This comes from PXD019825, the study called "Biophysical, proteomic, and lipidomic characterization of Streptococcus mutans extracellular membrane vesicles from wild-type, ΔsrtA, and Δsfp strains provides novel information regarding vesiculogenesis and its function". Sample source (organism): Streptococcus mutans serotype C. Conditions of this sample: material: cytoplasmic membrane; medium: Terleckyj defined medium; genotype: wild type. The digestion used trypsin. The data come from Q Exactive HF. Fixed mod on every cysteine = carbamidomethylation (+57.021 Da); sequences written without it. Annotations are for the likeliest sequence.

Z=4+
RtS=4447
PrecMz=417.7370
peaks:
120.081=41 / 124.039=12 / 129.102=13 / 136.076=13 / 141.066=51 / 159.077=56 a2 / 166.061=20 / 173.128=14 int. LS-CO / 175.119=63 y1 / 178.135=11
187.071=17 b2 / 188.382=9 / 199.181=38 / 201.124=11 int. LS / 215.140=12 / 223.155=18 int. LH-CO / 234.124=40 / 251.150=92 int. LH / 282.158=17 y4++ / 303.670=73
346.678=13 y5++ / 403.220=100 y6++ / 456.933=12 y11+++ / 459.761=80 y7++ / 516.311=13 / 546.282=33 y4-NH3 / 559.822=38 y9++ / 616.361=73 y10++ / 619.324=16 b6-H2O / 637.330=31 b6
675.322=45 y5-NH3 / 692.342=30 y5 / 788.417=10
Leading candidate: GELHLSILIETMRR (confidence 99%)
Modified residues: none | Chemical formula: C72H126N22O21S | Intensity explained: 68% | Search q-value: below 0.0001 | From protein: Large ribosomal subunit assembly factor BipA (typA, A0AAX1JZJ9) | Protein positions: 367-380